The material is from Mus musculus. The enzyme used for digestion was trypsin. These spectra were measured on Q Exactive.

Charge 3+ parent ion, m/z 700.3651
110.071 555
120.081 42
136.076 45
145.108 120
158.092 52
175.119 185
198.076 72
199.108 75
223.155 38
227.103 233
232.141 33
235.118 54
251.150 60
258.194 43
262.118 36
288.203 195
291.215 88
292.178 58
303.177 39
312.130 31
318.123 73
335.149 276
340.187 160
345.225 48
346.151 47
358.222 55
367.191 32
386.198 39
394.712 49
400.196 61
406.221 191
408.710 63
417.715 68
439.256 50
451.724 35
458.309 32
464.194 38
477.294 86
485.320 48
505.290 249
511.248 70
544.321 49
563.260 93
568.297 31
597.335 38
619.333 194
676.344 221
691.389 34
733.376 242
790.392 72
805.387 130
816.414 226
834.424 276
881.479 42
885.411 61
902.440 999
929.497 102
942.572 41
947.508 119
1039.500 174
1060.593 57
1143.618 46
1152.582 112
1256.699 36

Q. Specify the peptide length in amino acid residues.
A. The peptide is 16 residues long.

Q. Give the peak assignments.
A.
175.12,y1
335.15,y2
464.19,y3
563.26,y4
676.34,y5
805.39,y6
902.44,y7
451.72,y7^2
1039.50,y8
1152.58,y9
292.18,b1
406.22,b2
505.29,b3
619.33,b4
733.38,b5
834.42,b6
947.51,b7
1060.59,b8
158.09,y1-NH3
318.12,y2-NH3
885.41,y7-NH3
511.25,y8-H2O^2
816.41,b6-H2O
929.50,b7-H2O
477.29,a3
199.11,internal PE-CO
223.16,internal LH-CO
227.10,internal PE
235.12,internal HP
251.15,internal LH
340.19,internal PEI
439.26,internal PEIV
568.30,internal PEIVE
110.07,imm H
120.08,imm F
145.11,whole tag

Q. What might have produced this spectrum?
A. [+144.1021]-FNVNNTILHPEIVEC[+57.0215]R (confidence 99%)

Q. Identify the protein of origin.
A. Xaa-Pro dipeptidase (Pepd, Q11136), residues 169 to 184.

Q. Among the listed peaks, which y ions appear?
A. y1, y2, y3, y4, y5, y6, y7, y8 and y9.

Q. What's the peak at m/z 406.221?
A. m/z 406.221: b2, the first 2 residues (FN), charge 1+.

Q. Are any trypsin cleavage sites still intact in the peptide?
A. Zero missed sites.